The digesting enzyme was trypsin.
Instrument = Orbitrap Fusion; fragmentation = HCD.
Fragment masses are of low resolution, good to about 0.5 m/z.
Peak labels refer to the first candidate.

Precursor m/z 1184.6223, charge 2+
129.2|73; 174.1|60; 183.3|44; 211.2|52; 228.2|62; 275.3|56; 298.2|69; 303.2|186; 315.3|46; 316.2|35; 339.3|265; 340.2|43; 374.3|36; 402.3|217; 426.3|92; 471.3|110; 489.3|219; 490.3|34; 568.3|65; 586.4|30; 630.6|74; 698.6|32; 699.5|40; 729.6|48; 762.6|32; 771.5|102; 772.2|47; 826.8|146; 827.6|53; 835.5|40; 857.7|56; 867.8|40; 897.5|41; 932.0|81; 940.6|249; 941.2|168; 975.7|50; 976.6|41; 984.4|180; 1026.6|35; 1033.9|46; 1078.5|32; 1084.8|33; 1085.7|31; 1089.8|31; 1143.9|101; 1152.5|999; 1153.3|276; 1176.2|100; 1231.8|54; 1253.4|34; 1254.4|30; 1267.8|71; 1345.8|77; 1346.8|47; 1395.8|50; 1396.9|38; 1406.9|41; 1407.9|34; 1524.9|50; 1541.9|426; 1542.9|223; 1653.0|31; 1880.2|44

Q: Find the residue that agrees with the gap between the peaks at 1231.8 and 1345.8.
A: Gap 114.0: asparagine (N), residue mass 114.0.

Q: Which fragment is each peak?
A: 630.6 y5 | 729.6 y6 +V | 857.7 y7 +Q | 1231.8 y10 +ENM | 1345.8 y11 +N | 1541.9 y13 +PV | 771.5 y13++ | 835.5 y14++ +Q | 1880.2 y16 +PL | 940.6 y16++ | 984.4 y17++ +S | 1033.9 y18++ +V | 174.1 b1 +[Acetyl]-M | 303.2 b2 +E | 402.3 b3 +V | 489.3 b4 +S | 586.4 b5 +P | 699.5 b6 +L | 129.2 y1-H2O | 1084.8 y9-H2O | 1524.9 y13-NH3 | 762.6 y13-H2O++ | 1653.0 y14-NH3 | 826.8 y14-H2O++ | 471.3 b4-H2O | 568.3 b5-H2O | 374.3 a3 | 490.3 b4 iso1 | 1346.8 y11 iso1 | 1542.9 y13 iso1

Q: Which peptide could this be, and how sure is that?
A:
1) [Acetyl]-MEVSPLQPVNENMQVNKIKK [confident]

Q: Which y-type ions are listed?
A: y5, y6, y7, y10, y11, y13, y14, y16, y17 and y18.

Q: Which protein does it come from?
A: DNA topoisomerase 2-alpha (TOP2A, P11388), residues 1 to 20.

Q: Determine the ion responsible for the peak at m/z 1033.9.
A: m/z 1033.9 is y18++: the last 18 residues (VSPLQPVNENMQVNKIKK), charge 2+.